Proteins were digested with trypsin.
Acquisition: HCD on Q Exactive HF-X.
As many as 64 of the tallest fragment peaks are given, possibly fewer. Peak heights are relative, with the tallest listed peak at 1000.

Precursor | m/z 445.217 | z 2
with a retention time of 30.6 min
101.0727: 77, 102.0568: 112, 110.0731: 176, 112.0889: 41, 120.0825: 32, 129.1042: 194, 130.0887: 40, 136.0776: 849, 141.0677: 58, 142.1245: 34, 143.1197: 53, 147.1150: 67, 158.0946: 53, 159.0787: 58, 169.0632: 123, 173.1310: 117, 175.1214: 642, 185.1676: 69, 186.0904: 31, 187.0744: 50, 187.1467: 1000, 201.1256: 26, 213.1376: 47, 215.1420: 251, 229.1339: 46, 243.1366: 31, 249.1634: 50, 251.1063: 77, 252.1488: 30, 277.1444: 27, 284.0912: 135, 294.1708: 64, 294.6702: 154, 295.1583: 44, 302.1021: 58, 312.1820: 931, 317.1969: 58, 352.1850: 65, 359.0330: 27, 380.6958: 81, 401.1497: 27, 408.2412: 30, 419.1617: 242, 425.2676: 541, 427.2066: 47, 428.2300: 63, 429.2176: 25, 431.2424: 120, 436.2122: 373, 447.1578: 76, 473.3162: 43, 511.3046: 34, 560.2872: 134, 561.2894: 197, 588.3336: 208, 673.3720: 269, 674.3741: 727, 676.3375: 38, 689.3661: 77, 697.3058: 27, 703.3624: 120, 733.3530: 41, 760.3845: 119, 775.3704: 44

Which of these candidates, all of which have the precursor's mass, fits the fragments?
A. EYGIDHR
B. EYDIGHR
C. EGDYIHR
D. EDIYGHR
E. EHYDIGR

The answer is C.

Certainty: 0.99
Ion assignments: 102.0568 (a1); 110.0731 (imm. H); 112.0889 (imm. R-NH3); 136.0776 (imm. Y); 158.0946 (y1-NH3); 159.0787 (a2); 169.0632 (b2-H2O); 175.1214 (y1); 187.0744 (b2); 284.0912 (b3-H2O); 294.1708 (y2-H2O); 294.6702 (y4^2); 295.1583 (y2-NH3); 302.1021 (b3); 312.1820 (y2); 352.1850 (y5^2); 380.6958 (y6^2); 408.2412 (y3-NH3); 425.2676 (y3); 436.2122 (p-H2O^2); 447.1578 (b4-H2O); 588.3336 (y4); 697.3058 (b6-H2O); 703.3624 (y5); 760.3845 (y6)